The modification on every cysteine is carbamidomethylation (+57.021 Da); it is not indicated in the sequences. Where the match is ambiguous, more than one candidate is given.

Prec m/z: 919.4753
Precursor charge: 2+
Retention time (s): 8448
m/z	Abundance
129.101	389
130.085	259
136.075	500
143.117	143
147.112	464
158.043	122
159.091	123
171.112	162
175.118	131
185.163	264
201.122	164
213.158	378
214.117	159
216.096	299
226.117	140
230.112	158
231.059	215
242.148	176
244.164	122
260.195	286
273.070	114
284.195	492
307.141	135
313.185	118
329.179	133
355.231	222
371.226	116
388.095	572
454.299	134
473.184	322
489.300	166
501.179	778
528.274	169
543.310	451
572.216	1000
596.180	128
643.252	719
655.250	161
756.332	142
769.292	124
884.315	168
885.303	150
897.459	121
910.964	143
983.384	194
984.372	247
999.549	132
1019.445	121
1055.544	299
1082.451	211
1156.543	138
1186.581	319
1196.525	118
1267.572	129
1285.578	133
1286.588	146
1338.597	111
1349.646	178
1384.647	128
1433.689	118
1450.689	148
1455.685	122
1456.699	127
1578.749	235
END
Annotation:
147.112 y1 +K
260.195 y2 +I
489.300 y4 +TQ
216.096 b2 +TN
329.179 b3 +L
528.274 b5 +AQ
1055.544 b9
1186.581 b10 +M
1349.646 b11 +Y
1450.689 b12 +T
1578.749 b13 +Q
129.101 y1-H2O
130.085 y1-NH3
371.226 y3-NH3
910.964 parent-NH3²⁺
313.185 int. LAQ
136.075 imm. Y
Best match: TNLAQRIEEMYTQIK, probability 0.99
Mods: none | Calculated monoisotopic mass: 1836.9404 Da | Cleavages seen: 9 of 14 | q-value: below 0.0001 | Observed mass: 1836.936 Da

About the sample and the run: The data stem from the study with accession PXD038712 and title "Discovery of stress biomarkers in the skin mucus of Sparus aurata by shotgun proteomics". The specimen is from Sparus aurata. Sample conditions: material: skin mucus; treatment: hypoxia. Protein cleavage by trypsin. Tandem mass spectra were obtained on Q Exactive.